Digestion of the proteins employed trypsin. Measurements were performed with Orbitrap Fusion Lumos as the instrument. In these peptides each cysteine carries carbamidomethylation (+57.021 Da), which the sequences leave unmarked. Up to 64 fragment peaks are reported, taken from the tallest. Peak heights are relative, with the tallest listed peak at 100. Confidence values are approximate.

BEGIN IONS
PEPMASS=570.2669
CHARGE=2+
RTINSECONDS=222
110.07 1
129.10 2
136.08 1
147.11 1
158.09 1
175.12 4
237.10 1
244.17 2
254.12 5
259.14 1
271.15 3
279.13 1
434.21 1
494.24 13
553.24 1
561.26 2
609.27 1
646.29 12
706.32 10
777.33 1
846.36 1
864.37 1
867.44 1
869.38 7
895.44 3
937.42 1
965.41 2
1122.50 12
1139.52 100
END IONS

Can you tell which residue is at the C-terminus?
Arginine, symbol R.

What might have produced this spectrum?
NRYPDMSTR
Confidence in the match: almost certain

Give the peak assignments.
136.08 -> immonium Y; 158.09 -> y1-NH3; 175.12 -> y1; 254.12 -> b2-NH3; 259.14 -> y2-NH3; 271.15 -> b2; 434.21 -> b3; 494.24 -> y4; 561.26 -> precursor-H2O++; 609.27 -> y5; 646.29 -> b5; 706.32 -> y6; 777.33 -> b6; 846.36 -> b7-H2O; 864.37 -> b7; 869.38 -> y7; 937.42 -> a8; 965.41 -> b8; 1139.52 -> precursor

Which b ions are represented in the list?
b2, b3, b5, b6, b7 and b8.